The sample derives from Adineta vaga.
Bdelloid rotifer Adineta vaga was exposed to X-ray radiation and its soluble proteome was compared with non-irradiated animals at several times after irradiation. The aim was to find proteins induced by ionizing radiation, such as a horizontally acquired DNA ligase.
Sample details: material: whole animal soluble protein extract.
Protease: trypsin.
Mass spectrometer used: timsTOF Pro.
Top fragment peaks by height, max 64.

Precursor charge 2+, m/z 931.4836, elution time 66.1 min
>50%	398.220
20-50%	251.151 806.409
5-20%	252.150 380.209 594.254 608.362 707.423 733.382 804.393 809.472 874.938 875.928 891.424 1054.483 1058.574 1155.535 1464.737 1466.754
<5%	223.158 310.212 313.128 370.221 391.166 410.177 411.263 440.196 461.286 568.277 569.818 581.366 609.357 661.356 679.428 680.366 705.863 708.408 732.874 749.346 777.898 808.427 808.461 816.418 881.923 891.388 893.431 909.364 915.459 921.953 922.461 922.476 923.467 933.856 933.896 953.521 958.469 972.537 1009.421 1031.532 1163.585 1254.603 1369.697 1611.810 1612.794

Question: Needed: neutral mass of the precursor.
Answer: The value is 1860.953 Da, the product of (m/z − 1.00728) and 2.

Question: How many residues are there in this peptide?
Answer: Its length is 16 residues.

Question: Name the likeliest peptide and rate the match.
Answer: {"IHFPLVTYSPIC[+57.0215]SAEK": "99%"}

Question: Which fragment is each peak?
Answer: 223.158 (a2), 251.151 (b2), 310.212 (internal-PLV), 370.221 (a3), 380.209 (b3-H2O), 398.220 (b3), 411.263 (internal-PLVT), 594.254 (y5), 608.362 (b5), 661.356 (internal-PLVTYS), 679.428 (a6), 705.863 (b12-H2O++), 707.423 (b6), 732.874 (y13++), 733.382 (y13++ 13C), 804.393 (y7), 806.409 (y14++), 874.938 (y15++), 891.424 (y8), 922.476 (p-H2O++), 953.521 (b8-H2O), 1054.483 (y9), 1058.574 (b9), 1155.535 (y10), 1254.603 (y11), 1464.737 (y13), 1611.810 (y14)

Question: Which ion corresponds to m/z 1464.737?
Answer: The m/z 1464.737 peak is y13, meaning the last 13 residues (PLVTYSPICSAEK), charge 1+.

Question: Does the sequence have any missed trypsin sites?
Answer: None were missed.

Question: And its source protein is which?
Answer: Tubulin alpha chain (EDS130_LOCUS2870, A0A813Q593, Adineta ricciae), residues 273 to 288 (shared; other genes: 1).